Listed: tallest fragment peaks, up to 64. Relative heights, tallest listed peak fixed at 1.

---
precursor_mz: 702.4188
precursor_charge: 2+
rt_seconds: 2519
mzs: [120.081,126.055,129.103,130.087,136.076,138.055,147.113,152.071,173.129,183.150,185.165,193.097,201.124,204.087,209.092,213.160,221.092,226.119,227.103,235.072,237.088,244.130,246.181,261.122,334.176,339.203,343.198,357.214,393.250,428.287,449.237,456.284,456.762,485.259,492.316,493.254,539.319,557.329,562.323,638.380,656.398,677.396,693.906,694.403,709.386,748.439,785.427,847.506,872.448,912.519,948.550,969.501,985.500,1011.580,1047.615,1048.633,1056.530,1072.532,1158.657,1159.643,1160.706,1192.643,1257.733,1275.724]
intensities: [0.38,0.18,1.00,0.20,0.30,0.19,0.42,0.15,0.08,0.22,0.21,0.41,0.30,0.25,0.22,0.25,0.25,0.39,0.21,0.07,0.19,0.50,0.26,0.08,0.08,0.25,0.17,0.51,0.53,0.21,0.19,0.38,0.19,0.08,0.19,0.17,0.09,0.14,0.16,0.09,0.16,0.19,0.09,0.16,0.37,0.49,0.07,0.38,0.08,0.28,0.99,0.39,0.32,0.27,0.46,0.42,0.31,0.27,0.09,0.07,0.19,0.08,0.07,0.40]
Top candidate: KDIVTVANAVFVK
Certainty: almost certain, 99%
Mass error: +3.3 ppm | Matched intensity: 65% | Protein match: Glia-derived nexin (SERPINE2, P07093) | Neutral mass: 1402.823 Da | Residues whose order the peaks leave open: N8-A9
Identified fragments:
120.081: immonium F
129.103: y1-H2O
130.087: y1-NH3
147.113: y1
173.129: VT-CO internal
185.165: IV-CO internal
201.124: VT internal
213.160: IV internal
226.119: b2-H2O
227.103: b2-NH3
244.130: b2
246.181: y2
339.203: y6 2+
357.214: b3
393.250: y3
428.287: a4
456.284: b4
456.762: b9 2+
492.316: y4
539.319: b5-H2O
557.329: b5
638.380: y12 2+
656.398: b6
677.396: y6
693.906: precursor-NH3 2+
748.439: y7
847.506: y8
912.519: b9
948.550: y9
1011.580: b10
1047.615: y10
1158.657: b11
1160.706: y11
1257.733: b12
1275.724: y12

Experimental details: The material is from Homo sapiens. These are HCD spectra.